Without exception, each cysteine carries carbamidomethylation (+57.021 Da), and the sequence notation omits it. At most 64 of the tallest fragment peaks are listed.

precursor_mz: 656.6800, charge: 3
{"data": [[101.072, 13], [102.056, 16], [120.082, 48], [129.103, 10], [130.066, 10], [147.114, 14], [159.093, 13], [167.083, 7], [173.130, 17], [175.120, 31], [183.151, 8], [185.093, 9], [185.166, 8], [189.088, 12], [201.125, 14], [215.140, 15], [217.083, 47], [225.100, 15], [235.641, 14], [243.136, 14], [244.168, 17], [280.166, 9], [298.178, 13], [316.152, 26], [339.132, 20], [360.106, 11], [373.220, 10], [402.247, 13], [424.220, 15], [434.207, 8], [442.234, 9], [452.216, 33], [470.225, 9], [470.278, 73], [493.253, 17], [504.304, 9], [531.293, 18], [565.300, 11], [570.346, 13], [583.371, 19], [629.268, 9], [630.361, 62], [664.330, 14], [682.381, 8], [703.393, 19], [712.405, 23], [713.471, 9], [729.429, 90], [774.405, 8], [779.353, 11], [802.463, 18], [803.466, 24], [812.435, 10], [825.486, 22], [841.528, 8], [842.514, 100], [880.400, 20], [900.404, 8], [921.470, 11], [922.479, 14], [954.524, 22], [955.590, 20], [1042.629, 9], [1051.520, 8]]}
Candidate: TN[+0.9840]PSAGKDGPSLLVVEQVR
Match probability: 0.90
Mods: deamidation on N2
Chemical formula: C84H142N24O30
Matched intensity: 41%
Cleavages seen: 10 of 18
Source protein: Leucine-rich repeat-containing protein 47 (LRRC47, Q8N1G4)
Residues: 536-554
Protein's organism: Homo sapiens
Order taken from the database: T1-N2, P3-G9, Q17-V18
Fragment ions: 101.072 [Q immonium], 102.056 [E immonium], 175.120 [y1], 189.088 [a2], 217.083 [b2], 280.166 [PSL-H2O internal], 298.178 [PSL internal], 402.247 [y3], 531.293 [y4], 570.346 [y10(2+)], 630.361 [y5], 712.405 [y6-NH3], 729.429 [y6], 825.486 [y7-NH3], 842.514 [y7], 955.590 [y8], 1042.629 [y9]

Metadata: Source species: Homo sapiens. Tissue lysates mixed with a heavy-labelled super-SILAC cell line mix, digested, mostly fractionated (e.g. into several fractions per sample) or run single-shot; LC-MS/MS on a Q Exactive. Recorded for this sample: material: cell line. The peptide ions were fragmented by HCD.